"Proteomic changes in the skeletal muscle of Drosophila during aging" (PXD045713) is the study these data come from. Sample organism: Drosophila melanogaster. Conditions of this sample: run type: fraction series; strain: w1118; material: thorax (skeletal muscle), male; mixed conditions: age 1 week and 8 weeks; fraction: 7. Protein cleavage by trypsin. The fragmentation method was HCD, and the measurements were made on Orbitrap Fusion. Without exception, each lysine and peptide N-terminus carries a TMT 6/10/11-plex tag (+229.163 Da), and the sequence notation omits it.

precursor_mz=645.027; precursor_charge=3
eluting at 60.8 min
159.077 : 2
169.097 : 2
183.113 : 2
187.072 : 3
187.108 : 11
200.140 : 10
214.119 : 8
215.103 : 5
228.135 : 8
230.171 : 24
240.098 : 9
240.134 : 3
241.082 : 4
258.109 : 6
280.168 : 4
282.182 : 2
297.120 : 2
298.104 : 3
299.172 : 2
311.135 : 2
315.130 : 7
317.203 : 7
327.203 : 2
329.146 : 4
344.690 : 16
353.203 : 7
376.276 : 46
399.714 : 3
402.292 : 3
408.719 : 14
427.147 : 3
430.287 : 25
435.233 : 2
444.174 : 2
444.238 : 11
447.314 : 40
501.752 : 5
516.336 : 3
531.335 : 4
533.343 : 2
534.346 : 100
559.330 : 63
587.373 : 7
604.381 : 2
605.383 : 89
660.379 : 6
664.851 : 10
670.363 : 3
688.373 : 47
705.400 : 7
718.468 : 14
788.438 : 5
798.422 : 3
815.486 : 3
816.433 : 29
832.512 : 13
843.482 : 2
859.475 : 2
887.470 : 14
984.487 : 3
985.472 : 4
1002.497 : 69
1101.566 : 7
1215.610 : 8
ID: SLEEQADVNLASAK [0.99]
Mods: only the fixed ones
Calculated monoisotopic mass: 1932.0570 Da
Intensity explained: 87%
Cleavages seen: 13 of 13
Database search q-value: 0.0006
Protein: Dynein heavy chain, cytoplasmic (Dhc64C, P37276)
Protein positions: 3404-3417
Species: Drosophila melanogaster
Precursor neutral mass: 1932.059 Da
Explained peaks:
376.276 → y_1+
447.314 → y_2+
534.346 → y_3+
605.383 → y_4+
718.468 → y_5+
832.512 → y_6+
317.203 → b_1+
430.287 → b_2+
559.330 → b_3+
688.373 → b_4+
816.433 → b_5+
887.470 → b_6+
1002.497 → b_7+
1101.566 → b_8+
1215.610 → b_9+
516.336 → y_3-H2O+
587.373 → y_4-H2O+
815.486 → y_6-NH3+
670.363 → b_4-H2O+
798.422 → b_5-H2O+
984.487 → b_7-H2O+
985.472 → b_7-NH3+
402.292 → a_2+
531.335 → a_3+
660.379 → a_4+
788.438 → a_5+
859.475 → a_6+
159.077 → internal-AS
187.072 → internal-AD
187.108 → internal-DV-CO
200.140 → internal-NL-CO
214.119 → internal-VN
215.103 → internal-DV
228.135 → internal-NL
240.098 → internal-EQ-H2O
258.109 → internal-EQ
299.172 → internal-NLA
311.135 → internal-EQA-H2O
315.130 → internal-QAD
327.203 → internal-VNL
329.146 → internal-EQA
444.174 → internal-EQAD
230.171 → cleaved tag